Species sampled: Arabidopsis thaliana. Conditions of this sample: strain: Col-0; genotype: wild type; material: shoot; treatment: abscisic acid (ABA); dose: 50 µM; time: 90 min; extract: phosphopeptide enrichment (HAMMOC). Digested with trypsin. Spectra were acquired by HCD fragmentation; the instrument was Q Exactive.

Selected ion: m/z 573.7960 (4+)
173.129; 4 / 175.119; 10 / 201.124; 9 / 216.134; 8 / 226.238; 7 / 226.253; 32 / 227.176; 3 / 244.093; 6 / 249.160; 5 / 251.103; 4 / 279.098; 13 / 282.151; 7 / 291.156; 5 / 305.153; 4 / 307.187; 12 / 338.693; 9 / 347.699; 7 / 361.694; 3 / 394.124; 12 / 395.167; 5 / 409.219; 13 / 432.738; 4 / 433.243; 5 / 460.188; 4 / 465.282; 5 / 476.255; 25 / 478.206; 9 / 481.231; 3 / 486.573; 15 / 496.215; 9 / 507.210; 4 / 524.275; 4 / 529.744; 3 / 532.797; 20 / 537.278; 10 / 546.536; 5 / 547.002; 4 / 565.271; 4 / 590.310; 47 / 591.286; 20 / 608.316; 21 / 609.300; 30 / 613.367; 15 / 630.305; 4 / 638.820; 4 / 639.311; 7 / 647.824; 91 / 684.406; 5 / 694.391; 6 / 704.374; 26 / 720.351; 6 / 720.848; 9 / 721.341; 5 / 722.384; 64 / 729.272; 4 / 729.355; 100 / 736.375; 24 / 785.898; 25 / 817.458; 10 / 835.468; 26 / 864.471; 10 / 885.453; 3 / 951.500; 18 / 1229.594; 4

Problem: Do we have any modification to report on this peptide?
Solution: Negative.

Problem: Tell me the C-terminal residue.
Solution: R (arginine).

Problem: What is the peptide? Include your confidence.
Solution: EQHTLIIYDDLSKQAQAYR
Estimated confidence: 0.99

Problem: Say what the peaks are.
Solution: {"LS-CO internal": 173.13, "y1": 175.12, "LS internal": 201.12, "SK internal": 216.13, "LI internal": 227.18, "YD-CO internal": 251.10, "YD internal": 279.10, "b5++": 305.15, "b6++": 361.69, "YDD internal": 394.12, "b3": 395.17, "y3": 409.22, "y7++": 432.74, "HTLI internal": 465.28, "y8++": 476.26, "b4-H2O": 478.21, "y12+++": 486.57, "b4": 496.22, "IYDD internal": 507.21, "y9++": 532.80, "y4": 537.28, "y10++": 590.31, "b5-H2O": 591.29, "y5": 608.32, "b5": 609.30, "y11-H2O++": 638.82, "y11-NH3++": 639.31, "y11++": 647.82, "a6": 694.39, "b6-H2O": 704.37, "y12-H2O++": 720.35, "y12-NH3++": 720.85, "b6": 722.38, "y12++": 729.36, "y6": 736.38, "y13++": 785.90, "b7-H2O": 817.46, "b7": 835.47, "y7": 864.47, "y8": 951.50}